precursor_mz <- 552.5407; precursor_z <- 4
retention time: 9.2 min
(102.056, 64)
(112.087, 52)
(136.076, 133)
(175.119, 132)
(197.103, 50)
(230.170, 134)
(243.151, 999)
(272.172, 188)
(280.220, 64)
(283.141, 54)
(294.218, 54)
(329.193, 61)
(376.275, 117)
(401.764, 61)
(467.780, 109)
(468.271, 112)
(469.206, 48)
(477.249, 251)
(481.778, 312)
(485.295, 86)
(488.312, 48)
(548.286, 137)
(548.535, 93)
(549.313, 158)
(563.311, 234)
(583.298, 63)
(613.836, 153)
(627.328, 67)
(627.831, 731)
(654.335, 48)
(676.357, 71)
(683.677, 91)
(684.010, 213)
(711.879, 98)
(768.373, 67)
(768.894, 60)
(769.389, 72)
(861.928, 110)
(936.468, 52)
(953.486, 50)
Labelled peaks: {"y1": 175.119, "y2": 272.172, "y4": 485.295, "y4(2+)": 243.151, "y9": 953.486, "y9(2+)": 477.249, "b1(2+)": 294.218, "b3(2+)": 401.764, "b4(2+)": 481.778, "b5(2+)": 563.311, "b6(2+)": 627.831, "b7(2+)": 676.357, "b8(2+)": 711.879, "b9(2+)": 768.894, "b11(2+)": 861.928, "y4-NH3": 468.271, "y5-NH3": 583.298, "y6-NH3": 654.335, "y7-NH3": 768.373, "y9-NH3": 936.468, "parent-NH3(4+)": 548.286, "PAN internal": 283.141, "PANAD internal": 469.206, "Imm-E": 102.056, "Imm-R-NH3": 112.087, "Imm-Y": 136.076, "intact tag": 230.170, "parent-NH3(4+)+i": 548.535, "b9(2+)+i": 769.389}
Best hit: [TMT6plex]-K[TMT6plex]QSC[Carbamidomethyl]YEPANADGRPR - 99%
PTMs: a TMT 6/10/11-plex tag on the N-terminus, a TMT 6/10/11-plex tag on K1 and carbamidomethylation on C4 | Precursor error: +0.8 ppm | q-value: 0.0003 | From protein: Target of EGR1 protein 1 (TOE1, F1N9P8) | Precursor neutral mass: 2206.134 Da

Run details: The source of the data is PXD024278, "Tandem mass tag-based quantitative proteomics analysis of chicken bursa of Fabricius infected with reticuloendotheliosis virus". The sample was taken from Gallus gallus. Sample conditions: strain: specific-pathogen-free chicken; material: bursa of Fabricius; fraction: 5. Digestion enzyme: trypsin. MS/MS on Q Exactive Plus, fragmentation by HCD.